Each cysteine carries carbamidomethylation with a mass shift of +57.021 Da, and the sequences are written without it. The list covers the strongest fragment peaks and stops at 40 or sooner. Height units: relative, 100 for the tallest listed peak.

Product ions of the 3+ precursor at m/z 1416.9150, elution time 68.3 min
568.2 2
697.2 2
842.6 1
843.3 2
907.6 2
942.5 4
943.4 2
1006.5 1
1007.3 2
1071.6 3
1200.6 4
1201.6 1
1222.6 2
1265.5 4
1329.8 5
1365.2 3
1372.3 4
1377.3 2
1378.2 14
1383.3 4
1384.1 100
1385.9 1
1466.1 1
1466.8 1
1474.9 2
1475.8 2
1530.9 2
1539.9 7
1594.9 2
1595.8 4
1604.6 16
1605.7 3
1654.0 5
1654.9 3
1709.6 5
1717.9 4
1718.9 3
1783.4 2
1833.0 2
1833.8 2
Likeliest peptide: CDDMMTCYLFHMYVGVRAGGGIGDEIEDPAGDEYELY 0.30; NVADNCPRVPNFDQSDSDGDGVGDACDNCPQKDNPDQR 0.25
More than one sequence is compatible with the scan.
Measured neutral mass: 4247.723 Da
Ions assigned, taking the likeliest candidate: 1539.9 = b(27)²⁺ | 1709.6 = b(31)²⁺

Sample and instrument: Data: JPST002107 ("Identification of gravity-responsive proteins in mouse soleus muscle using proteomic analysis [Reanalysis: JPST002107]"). Organism of origin: Mus musculus. Protein digestion was performed with trypsin. MS2 spectra: CID, acquired on LTQ Orbitrap Elite. Fragment masses are of low resolution, good to about 0.5 m/z.